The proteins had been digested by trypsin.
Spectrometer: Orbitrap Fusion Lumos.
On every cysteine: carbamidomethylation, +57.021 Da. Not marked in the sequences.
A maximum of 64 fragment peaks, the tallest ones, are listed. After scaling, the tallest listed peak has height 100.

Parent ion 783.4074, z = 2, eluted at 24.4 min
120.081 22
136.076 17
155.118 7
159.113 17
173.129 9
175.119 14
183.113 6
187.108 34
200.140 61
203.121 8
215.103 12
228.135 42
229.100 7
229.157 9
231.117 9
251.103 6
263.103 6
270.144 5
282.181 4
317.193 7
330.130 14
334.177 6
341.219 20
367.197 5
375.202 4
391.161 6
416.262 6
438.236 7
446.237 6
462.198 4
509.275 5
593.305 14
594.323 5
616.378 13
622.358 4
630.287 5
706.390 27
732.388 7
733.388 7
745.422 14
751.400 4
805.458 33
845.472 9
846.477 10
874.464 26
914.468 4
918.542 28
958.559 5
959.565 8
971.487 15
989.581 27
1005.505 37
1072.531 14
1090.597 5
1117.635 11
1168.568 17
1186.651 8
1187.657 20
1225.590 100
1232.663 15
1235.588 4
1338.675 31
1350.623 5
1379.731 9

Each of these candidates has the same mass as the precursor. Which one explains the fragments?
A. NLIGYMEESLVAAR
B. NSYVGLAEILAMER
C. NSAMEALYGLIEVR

Answer: A, NLIGYMEESLVAAR.

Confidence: 90%
Ions assigned: 136.076 [imm. Y]; 175.119 [y1]; 200.140 [a2]; 228.135 [b2]; 317.193 [y3]; 334.177 [int. IGY]; 341.219 [b3]; 416.262 [y4]; 616.378 [y6]; 745.422 [y7]; 874.464 [y8]; 1005.505 [y9]; 1168.568 [y10]; 1225.590 [y11]; 1338.675 [y12]
Likely also present: DVDYTGYELAAGYK/2 at m/z 782.86, with 215.103 [b2]; 330.130 [b3]; 367.197 [y3]; 438.236 [y4]; 509.275 [y5]; 622.358 [y6]; 751.400 [y7]; 914.468 [y8]; 971.487 [y9]; 1072.531 [y10]; 1235.588 [y11]; 1350.623 [y12]